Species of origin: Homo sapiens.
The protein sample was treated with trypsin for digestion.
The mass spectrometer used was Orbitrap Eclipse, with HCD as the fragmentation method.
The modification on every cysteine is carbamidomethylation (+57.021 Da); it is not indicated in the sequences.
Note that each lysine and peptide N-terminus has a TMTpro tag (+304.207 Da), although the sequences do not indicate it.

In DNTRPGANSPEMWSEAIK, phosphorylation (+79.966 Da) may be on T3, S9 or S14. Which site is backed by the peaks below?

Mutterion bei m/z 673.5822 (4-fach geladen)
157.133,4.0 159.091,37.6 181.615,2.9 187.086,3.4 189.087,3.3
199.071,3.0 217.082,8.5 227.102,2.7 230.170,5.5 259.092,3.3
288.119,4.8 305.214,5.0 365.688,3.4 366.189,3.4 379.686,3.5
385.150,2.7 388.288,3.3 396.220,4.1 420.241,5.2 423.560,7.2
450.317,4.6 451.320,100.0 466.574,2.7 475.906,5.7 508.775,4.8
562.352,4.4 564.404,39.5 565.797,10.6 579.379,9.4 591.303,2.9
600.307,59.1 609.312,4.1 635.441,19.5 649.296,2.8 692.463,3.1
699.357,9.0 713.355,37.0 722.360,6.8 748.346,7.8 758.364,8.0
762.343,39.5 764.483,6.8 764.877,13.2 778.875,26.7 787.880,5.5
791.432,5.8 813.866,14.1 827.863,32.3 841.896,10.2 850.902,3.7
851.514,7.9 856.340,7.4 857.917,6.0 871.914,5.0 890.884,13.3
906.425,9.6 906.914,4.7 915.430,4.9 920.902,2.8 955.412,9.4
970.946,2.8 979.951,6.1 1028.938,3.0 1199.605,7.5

With the modification on S9 there is a fit to b_11++ at 762.343, b_12++ at 827.863 and y_5+ at 851.514; with it on S14 there is not. S9 accounts for b_7++ at 508.775, b_8++ at 565.797 and b_4+ at 791.432, which T3 cannot do. The answer is S9, corresponding to DNTRPGANS[Phospho]PEMWSEAIK.

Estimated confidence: confident, 99%
Labelled peaks: y_1+ +K at 451.320 | y_2+ +I at 564.404 | y_3+ +A at 635.441 | y_4+ +E at 764.483 | y_5+ +S at 851.514 | b_1+ +D at 420.241 | b_4+ +NTR at 791.432 | b_4++ at 396.220 | b_7++ +PGA at 508.775 | b_8++ +N at 565.797 | b_9++ +S[Phospho] at 649.296 | b_11++ +PE at 762.343 | b_12++ +M at 827.863 | b_13++ +W at 920.902 | b_15++ +SE at 1028.938 | b_9-H3PO4+ at 1199.605 | b_9-H3PO4++ at 600.307 | b_11-H3PO4++ at 713.355 | b_12-H3PO4++ at 778.875 | b_13-H3PO4++ at 871.914 | b_14-H3PO4++ at 915.430 | b_14-H2O++ at 955.412 | b_15-H3PO4++ at 979.951 | int(SE-CO) at 189.087 | int(SE-H2O) at 199.071 | int(SE) at 217.082 | int(PE) at 227.102 | int(SEA) at 288.119 | immonium W at 159.091 | tag ion at 305.214